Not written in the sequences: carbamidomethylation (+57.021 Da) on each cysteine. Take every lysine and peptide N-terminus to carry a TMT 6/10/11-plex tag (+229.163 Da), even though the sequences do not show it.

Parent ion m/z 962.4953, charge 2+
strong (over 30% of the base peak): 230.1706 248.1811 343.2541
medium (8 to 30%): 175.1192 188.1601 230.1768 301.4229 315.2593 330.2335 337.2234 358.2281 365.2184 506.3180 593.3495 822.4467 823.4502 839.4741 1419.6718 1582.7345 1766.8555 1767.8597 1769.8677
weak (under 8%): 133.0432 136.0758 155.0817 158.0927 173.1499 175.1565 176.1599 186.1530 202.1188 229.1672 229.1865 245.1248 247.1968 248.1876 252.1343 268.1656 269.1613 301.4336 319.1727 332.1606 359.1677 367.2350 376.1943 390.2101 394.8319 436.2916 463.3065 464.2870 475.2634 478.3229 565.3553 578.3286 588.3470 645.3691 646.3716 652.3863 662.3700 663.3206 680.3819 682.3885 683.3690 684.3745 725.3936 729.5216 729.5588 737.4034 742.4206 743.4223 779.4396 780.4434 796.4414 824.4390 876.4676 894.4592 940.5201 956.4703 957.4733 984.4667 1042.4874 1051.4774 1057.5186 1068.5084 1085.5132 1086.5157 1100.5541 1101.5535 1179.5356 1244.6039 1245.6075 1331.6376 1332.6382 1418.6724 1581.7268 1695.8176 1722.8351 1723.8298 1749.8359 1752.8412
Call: LYSSGSCTPPGLVGGSR - near certain
Mods: only the fixed ones; Calculated monoisotopic mass: 1922.9723 Da; Matched intensity: 59%; Protein match: Signal-induced proliferation-associated 1-like protein 3 (Sipa1l3, G3X9J0); Precursor neutral mass: 1922.976 Da; Order not fixed by the main ion series: G15-S16
Ion assignments: y1 at 175.12 | y3 at 319.17 | y4 at 376.19 | y5 at 475.26 | y6 at 588.35 | y7 at 645.37 | y8 at 742.42 | y9 at 839.47 | y10 at 940.52 | y11 at 1100.55 | y13 at 1244.60 | y14 at 1331.64 | y15 at 1418.67 | y16 at 1581.73 | b1 at 343.25 | b2 at 506.32 | b3 at 593.35 | b4 at 680.38 | b5 at 737.40 | b6 at 824.44 | b7 at 984.47 | b8 at 1085.51 | y1-NH3 at 158.09 | y2-NH3 at 245.12 | y4-NH3 at 359.17 | y8-NH3 at 725.39 | y9-NH3 at 822.45 | b4-H2O at 662.37 | a1 at 315.26 | a2 at 478.32 | a3 at 565.36 | a4 at 652.39 | a6 at 796.44 | a7 at 956.47 | a8 at 1057.52 | PPG internal at 252.13 | PGL internal at 268.17 | PPGL internal at 365.22 | PGLV internal at 367.24 | PPGLV internal at 464.29 | C(cam) immonium at 133.04 | Y immonium at 136.08 | whole tag at 230.17 | a7 iso1 at 957.47 | b8 iso1 at 1086.52 | y14 iso1 at 1332.64

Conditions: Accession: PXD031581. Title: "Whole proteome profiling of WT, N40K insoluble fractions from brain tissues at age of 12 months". Source organism: Mus musculus. Recorded for this sample: run type: fraction series; material: hippocampus; time: 12 months of age; extract: RIPA-insoluble fraction (8 M urea, 2% SDS); tmt mix: wild type and N40K transgenic; fraction: 15. The protease here was trypsin. Recorded with HCD fragmentation (instrument: Q Exactive HF).